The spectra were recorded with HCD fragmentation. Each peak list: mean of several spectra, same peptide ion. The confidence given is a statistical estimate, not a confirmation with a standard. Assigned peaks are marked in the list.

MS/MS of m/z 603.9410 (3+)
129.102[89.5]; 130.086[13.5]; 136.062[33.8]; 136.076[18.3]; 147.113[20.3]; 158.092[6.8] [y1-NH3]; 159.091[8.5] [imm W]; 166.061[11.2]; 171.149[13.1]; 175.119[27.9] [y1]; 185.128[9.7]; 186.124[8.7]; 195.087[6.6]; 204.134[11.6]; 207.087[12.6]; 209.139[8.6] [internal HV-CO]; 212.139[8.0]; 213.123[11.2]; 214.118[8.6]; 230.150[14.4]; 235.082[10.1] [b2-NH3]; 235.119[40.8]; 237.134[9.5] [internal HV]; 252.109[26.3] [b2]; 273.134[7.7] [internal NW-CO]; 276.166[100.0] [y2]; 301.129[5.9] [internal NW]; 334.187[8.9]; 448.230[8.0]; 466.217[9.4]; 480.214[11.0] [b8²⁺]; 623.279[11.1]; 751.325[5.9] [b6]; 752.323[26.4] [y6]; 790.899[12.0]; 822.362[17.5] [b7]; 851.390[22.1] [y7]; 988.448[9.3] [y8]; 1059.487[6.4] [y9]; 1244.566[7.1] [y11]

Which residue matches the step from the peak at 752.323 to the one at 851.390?
The observed gap, 99.067, agrees with the residue mass of valine (V), 99.068.

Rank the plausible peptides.
HNWQGQAHVEMTDTR, very strong

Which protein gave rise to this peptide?
Protein AsmA (asmA, P28249), residues 446 to 460.

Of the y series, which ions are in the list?
y1, y2, y6, y7, y8, y9 and y11.